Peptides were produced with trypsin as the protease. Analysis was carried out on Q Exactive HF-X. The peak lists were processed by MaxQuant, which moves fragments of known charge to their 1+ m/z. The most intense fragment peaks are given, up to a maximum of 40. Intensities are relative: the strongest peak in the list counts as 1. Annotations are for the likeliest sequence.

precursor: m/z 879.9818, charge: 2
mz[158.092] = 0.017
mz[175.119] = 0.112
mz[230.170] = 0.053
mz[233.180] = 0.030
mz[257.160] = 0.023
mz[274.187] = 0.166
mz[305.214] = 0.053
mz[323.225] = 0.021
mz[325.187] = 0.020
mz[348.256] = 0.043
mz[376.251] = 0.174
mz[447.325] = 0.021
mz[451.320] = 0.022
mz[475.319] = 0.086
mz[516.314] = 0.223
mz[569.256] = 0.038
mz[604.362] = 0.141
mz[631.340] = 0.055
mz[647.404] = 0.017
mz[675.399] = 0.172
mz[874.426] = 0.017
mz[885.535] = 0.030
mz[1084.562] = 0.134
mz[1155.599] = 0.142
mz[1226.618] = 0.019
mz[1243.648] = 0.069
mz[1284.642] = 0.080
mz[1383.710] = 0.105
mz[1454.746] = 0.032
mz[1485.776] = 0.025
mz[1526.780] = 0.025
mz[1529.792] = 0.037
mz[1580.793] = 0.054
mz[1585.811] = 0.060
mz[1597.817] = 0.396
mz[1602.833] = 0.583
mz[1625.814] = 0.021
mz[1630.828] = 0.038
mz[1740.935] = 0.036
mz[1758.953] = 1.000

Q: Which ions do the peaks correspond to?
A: y1 +R at 175.119, y2 +V at 274.187, y4 +IE at 516.314, y5 +D at 631.340, y7 +NE at 874.426, y9 +PL at 1084.562, y10 +A at 1155.599, y11 +E at 1284.642, y12 +V at 1383.710, b1 +(tmtpro)-A at 376.251, b2 +V at 475.319, b3 +E at 604.362, b4 +A at 675.399, b6 +PL at 885.535, b9 +NED at 1243.648, b11 +IE at 1485.776, y1-NH3 at 158.092, y2-NH3 at 257.160, b9-NH3 at 1226.618, a1 at 348.256, a2 at 447.325, a4 at 647.404, parent at 1758.953, int(PLN) at 325.187, int(PLNED) at 569.256, whole tag at 305.214

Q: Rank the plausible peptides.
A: (tmtpro)-AVEAPLNEDIEVR - very strong, 99%